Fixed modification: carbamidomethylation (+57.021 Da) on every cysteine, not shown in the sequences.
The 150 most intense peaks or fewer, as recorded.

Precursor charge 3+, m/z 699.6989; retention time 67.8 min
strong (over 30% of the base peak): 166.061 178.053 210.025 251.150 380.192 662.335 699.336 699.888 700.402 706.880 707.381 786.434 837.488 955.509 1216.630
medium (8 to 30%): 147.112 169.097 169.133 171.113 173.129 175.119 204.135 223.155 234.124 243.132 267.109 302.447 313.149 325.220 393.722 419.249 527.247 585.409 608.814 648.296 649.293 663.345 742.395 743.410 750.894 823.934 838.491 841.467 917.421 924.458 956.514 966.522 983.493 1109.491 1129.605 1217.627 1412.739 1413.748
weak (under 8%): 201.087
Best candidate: LHEAFSPVSYQ[Deamidated]HDLALLR
Probability: 0.99
Chemical formula: C96H145N25O28 | Explained intensity: 40% | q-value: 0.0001 | Protein: Coagulation factor XII (F12, P00748) | Protein positions: 449-466 | Species: Homo sapiens | Measured neutral mass: 2096.075 Da | Residues whose order the peaks leave open: L1-H2, F5-S6, P7-V8, H12-D13, L14-L17
Labelled peaks: 175.12 [y1], 201.09 [internal EA], 223.16 [a2], 251.15 [b2], 267.11 [internal HE], 380.19 [b3], 419.25 [y7²⁺], 585.41 [y5], 608.81 [y10²⁺], 706.88 [y12²⁺], 707.38 [y12²⁺ 13C], 823.93 [y14²⁺], 837.49 [y7], 838.49 [y7 13C], 966.52 [y8], 983.49 [y17-H2O²⁺], 1129.61 [y9], 1216.63 [y10], 1217.63 [y10 13C], 1412.74 [y12], 1413.75 [y12 13C]

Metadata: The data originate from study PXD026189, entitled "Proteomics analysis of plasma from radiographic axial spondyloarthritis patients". This one is from Homo sapiens. Conditions of this sample: material: depleted plasma; treatment: adalimumab; clinical group: axial spondyloarthritis, responder. Digest: trypsin. Run on Q Exactive HF.